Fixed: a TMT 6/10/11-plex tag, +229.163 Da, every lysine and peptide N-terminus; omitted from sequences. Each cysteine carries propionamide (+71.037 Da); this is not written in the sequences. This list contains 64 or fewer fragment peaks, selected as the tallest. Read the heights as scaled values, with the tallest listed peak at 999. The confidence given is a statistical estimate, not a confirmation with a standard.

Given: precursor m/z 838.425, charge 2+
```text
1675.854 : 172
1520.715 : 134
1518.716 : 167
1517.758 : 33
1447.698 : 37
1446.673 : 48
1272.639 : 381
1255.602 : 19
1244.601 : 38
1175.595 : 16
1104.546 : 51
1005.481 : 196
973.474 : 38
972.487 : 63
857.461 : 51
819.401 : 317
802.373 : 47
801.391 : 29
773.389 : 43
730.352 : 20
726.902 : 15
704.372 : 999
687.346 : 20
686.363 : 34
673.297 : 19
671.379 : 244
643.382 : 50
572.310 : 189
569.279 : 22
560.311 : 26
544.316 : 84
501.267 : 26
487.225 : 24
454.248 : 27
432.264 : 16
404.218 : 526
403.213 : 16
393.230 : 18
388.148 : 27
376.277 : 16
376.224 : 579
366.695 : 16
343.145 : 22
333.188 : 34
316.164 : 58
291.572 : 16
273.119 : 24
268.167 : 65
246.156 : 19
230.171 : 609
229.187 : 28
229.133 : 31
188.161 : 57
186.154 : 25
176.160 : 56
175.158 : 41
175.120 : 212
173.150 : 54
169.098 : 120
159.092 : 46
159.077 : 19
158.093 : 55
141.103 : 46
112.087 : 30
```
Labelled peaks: 175.120 -> y1; 246.156 -> y2; 333.188 -> y3; 432.264 -> y4; 704.372 -> y8; 819.401 -> y9; 1005.481 -> y10; 1104.546 -> y11; 1175.595 -> y12; 1272.639 -> y13; 404.218 -> b1; 501.267 -> b2; 572.310 -> b3; 671.379 -> b4; 857.461 -> b5; 972.487 -> b6; 1244.601 -> b10; 158.093 -> y1-17; 229.133 -> y2-17; 316.164 -> y3-17; 686.363 -> y8-18; 687.346 -> y8-17; 801.391 -> y9-18; 802.373 -> y9-17; 1255.602 -> y13-17; 376.224 -> a1; 544.316 -> a3; 643.382 -> a4; 1675.854 -> precursor; 141.103 -> int PA-28; 159.077 -> int SA; 169.098 -> int PA; 268.167 -> int PAV; 273.119 -> int GSGA; 454.248 -> int PAVW; 569.279 -> int PAVWN[Deamidated]; 112.087 -> immonium R-17; 159.092 -> immonium W; 230.171 -> whole tag
Top hit: CPAVWN[Deamidated]GSGAVSAR, 99%
Mods: deamidation on N6; Theoretical neutral mass: 1674.8351 Da; Intensity explained: 85%; From protein: Syntaxin-binding protein 3 (Stxbp3, Q60770)

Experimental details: Material from Mus musculus was analysed. Enzymatic digestion was performed using trypsin. Spectra were acquired on LTQ Orbitrap Velos. Fragments with a clear isotope pattern were recalculated as singly charged ions.